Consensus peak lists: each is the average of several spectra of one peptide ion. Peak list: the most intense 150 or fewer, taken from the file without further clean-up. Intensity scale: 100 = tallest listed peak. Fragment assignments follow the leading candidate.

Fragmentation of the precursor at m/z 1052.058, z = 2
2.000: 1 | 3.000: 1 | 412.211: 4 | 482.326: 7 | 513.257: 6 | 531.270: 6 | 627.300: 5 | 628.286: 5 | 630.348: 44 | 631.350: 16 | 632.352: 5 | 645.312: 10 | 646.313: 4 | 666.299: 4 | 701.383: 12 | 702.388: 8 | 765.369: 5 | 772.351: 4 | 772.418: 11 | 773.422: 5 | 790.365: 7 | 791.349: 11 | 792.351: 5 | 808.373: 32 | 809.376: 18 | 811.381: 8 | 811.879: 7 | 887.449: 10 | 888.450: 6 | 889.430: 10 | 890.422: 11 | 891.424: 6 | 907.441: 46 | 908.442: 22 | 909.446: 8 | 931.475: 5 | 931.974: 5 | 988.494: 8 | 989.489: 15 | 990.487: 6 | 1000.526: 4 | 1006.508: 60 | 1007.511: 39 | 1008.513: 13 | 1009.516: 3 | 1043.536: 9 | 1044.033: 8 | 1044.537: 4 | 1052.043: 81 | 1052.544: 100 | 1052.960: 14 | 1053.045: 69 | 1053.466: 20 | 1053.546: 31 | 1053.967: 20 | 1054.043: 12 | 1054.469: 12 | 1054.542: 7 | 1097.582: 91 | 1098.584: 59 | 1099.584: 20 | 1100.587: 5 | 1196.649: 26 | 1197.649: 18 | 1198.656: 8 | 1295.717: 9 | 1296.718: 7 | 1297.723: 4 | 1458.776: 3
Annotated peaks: b5-H2O at 412.211 | b6-H2O at 513.257 | b6 at 531.270 | b7-H2O at 627.300 | b7-NH3 at 628.286 | y6 at 630.348 | y6 isotope at 631.350 | y6 2nd isotope at 632.352 | b7 at 645.312 | b7 isotope at 646.313 | y7 at 701.383 | y7 isotope at 702.388 | y8 at 772.418 | y8 isotope at 773.422 | b8-H2O at 790.365 | b8-NH3 at 791.349 | b8-NH3 isotope at 792.351 | b8 at 808.373 | b8 isotope at 809.376 | y9 at 887.449 | y9 isotope at 888.450 | b9-H2O at 889.430 | b9-NH3 at 890.422 | b9-NH3 isotope at 891.424 | b9 at 907.441 | b9 isotope at 908.442 | b9 2nd isotope at 909.446 | y18^2 at 931.475 | y18^2 isotope at 931.974 | b10-H2O at 988.494 | b10-NH3 at 989.489 | b10-NH3 isotope at 990.487 | y10 at 1000.526 | b10 at 1006.508 | b10 isotope at 1007.511 | b10 2nd isotope at 1008.513 | b10 3rd isotope at 1009.516 | prec-NH3^2 at 1043.536 | prec-NH3^2 isotope at 1044.033 | prec-NH3^2 2nd isotope at 1044.537 | prec^2 at 1052.043 | prec^2 isotope at 1052.544 | prec^2 2nd isotope at 1053.045 | prec^2 3rd isotope at 1053.546 | y11 at 1097.582 | y11 isotope at 1098.584 | y11 2nd isotope at 1099.584 | y11 3rd isotope at 1100.587 | y12 at 1196.649 | y12 isotope at 1197.649 | y12 2nd isotope at 1198.656 | y13 at 1295.717 | y13 isotope at 1296.718 | y13 2nd isotope at 1297.723 | y14 at 1458.776
Peptide: AVASTTNYVVPLDAAPSGITR
Est. probability: 99%
PTMs: none; Molecular formula: C92H151N25O31; Matched intensity: 90%; Order taken from the database: A1-A3, S4-T6, P16-R21

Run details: Sample species: Zea mays. The data were collected using CID fragmentation.